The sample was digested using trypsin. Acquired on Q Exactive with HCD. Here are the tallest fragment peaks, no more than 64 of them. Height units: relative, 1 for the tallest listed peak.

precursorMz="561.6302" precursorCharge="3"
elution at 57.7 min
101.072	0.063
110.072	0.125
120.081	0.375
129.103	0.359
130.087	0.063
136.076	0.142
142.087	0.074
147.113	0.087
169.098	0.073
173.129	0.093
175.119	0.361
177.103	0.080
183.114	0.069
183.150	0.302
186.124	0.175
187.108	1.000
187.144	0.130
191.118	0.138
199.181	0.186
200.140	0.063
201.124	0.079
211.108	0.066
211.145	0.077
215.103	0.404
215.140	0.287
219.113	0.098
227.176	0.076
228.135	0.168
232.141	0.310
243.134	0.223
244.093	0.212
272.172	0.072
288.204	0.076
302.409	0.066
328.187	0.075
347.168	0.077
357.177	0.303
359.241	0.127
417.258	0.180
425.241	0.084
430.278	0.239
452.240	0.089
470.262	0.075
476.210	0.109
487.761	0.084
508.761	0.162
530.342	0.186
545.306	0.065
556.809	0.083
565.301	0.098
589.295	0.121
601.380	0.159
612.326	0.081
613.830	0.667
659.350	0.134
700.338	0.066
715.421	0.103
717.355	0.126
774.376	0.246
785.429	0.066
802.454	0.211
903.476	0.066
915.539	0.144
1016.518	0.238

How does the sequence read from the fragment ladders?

The precursor ion (m/z 561.6302, charge 3+) has a neutral mass of 1681.869 Da.

y ions in order from the C-terminus, measured from water plus a proton (19.018):
y1 175.119: +156.101 = R
y2 288.204: +113.085 = L/I
y3 359.241: +71.037 = A
y4 430.278: +71.037 = A
y5 545.306: +115.028 = D
y6 659.350: +114.044 = N
y7 774.376: +115.026 = D
y ion 1016.518: +242.142 = a gap that may be E + L/I, or K + N (this step gives no order)
Intact peptide (MH+) less the final y ion: 666.36 = unidentified residues

The b-ion series, read from the N-terminus, with a start of 1.007 (one proton):
b2 215.103: +214.096 = a gap that may be D + V (this step gives no order)
b3 328.187: +113.084 = L/I

Joining the ladders at b 328.187 and y 1016.518: 339.18 = unidentified residues

These steps get as far as <gap 214.096>L<gap 339.18><gap 242.142>DNDAALR, leaving the gaps open. L is written for L/I.

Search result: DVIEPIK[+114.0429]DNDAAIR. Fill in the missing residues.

214.096 Da is DV, whose residues add up to 214.095.
339.18 Da is EPI, whose residues add up to 339.179.
242.142 Da is K[+114.0429], whose residues add up to 242.138.
The peptide's calculated mass is 1681.864 Da.

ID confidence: 99%
Peak labels:
175.119,y(1)
187.108,a(2)
215.103,b(2)
288.204,y(2)
328.187,b(3)
359.241,y(3)
430.278,y(4)
508.761,y(8)++
545.306,y(5)
565.301,y(9)++
613.830,y(10)++
659.350,y(6)
774.376,y(7)
1016.518,y(8)